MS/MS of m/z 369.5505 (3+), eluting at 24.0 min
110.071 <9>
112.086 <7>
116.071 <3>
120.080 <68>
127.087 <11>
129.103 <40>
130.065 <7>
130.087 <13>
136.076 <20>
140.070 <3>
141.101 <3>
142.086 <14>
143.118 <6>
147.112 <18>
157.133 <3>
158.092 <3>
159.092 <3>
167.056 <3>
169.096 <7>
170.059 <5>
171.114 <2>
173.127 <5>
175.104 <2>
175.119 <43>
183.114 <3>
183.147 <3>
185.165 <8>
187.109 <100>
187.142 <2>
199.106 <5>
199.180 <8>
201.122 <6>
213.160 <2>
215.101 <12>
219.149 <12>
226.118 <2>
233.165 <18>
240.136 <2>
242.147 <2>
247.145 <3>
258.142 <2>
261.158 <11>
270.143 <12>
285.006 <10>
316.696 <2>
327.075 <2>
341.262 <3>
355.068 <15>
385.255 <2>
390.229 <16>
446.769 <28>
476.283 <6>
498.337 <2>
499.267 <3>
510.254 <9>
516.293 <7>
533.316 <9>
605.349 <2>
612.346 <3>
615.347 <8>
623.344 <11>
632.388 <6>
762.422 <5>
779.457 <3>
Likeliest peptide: DVIFVTTRR
Chance of being right: 0.99
Mods: none; Chemical formula: C49H83N15O14; Theoretical neutral mass: 1105.6244 Da; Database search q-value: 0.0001; Order not shown by the fragments: D1-V2, T6-R8
Identified fragments: 112.086: Imm-R-NH3, 120.080: Imm-F, 158.092: y1-NH3+, 173.127: VT-CO internal, 175.119: y1+, 183.114: VT-H2O internal, 185.165: VI-CO internal, 187.109: a2+, 201.122: VT internal, 213.160: VI internal, 215.101: b2+, 219.149: FV-CO internal, 247.145: FV internal, 316.696: y5++, 390.229: y6++, 446.769: y7++, 516.293: y4-NH3+, 533.316: y4+, 615.347: y5-NH3+, 632.388: y5+, 762.422: y6-NH3+, 779.457: y6+

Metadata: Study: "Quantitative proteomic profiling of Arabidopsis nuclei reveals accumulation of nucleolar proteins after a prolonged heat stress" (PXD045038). Sample origin: Arabidopsis thaliana. Proteolysis: trypsin. The mass spectrometer used for acquisition was Q Exactive Plus.